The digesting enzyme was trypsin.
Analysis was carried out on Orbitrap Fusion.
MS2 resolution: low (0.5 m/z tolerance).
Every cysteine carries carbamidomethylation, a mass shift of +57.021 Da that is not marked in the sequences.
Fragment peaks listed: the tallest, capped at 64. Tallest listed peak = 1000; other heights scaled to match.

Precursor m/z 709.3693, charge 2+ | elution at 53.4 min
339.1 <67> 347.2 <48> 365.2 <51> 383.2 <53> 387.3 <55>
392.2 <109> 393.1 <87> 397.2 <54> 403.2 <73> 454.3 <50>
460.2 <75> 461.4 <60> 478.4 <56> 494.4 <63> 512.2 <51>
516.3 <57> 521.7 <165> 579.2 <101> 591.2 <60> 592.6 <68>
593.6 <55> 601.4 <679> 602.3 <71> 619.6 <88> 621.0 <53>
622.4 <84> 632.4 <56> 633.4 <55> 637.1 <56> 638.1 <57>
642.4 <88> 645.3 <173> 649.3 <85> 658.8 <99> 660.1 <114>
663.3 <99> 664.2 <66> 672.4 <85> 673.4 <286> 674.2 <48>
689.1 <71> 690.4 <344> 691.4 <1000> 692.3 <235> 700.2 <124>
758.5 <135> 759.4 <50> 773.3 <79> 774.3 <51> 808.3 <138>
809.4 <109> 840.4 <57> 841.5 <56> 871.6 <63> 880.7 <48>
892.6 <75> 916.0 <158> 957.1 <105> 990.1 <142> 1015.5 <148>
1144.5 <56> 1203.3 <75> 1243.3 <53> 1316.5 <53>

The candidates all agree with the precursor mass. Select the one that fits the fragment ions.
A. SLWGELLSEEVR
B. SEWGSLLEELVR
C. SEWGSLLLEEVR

Answer: B
Series b and y, matched ions: 7 for A, 13 for B and 11 for C.

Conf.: high
What each peak is: y3 387.3; b3 403.2; b4 460.2; y4 516.3; y10^2 601.4; b6-H2O 642.4; y5 645.3; b6 660.1; precursor-H2O^2 700.2; y6 758.5; y6 iso1 759.4; b7 773.3; b7 iso1 774.3; y7 871.6; y9 1015.5; b10 1144.5